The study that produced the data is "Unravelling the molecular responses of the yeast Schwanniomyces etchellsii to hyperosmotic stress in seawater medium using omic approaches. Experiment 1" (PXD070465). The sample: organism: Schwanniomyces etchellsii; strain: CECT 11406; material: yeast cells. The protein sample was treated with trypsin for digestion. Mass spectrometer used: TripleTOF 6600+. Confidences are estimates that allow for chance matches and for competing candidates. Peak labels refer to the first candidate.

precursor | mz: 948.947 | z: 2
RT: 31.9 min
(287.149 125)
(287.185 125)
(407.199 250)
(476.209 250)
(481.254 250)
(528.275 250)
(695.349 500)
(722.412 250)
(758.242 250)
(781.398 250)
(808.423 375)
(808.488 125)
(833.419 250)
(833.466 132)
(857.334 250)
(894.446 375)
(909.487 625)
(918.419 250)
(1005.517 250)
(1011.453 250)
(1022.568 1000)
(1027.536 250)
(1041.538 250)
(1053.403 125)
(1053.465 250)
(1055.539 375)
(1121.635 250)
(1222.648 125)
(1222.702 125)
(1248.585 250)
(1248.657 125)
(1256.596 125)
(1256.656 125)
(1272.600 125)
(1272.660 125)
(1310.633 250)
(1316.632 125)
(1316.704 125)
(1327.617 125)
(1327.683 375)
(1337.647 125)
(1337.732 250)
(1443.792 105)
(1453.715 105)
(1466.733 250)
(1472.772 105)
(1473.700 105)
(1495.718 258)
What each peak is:
mz,ion
695.349,y6
808.423,y7
909.487,y8
1022.568,y9
1121.635,y10
1222.702,y11
1337.732,y12
1466.733,y13
1005.517,y9-NH3
758.242,b7-H2O
Top hit: ADEDEDTVLTLFQSTGR [0.99]
Modifications: none
Molecular formula: C79H125N21O33
Calculated monoisotopic mass: 1895.8749 Da
Bonds covered: 8 of 16
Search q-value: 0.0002
Observed mass: 1895.879 Da
Order not shown by the fragments: A1-D4, F12-R17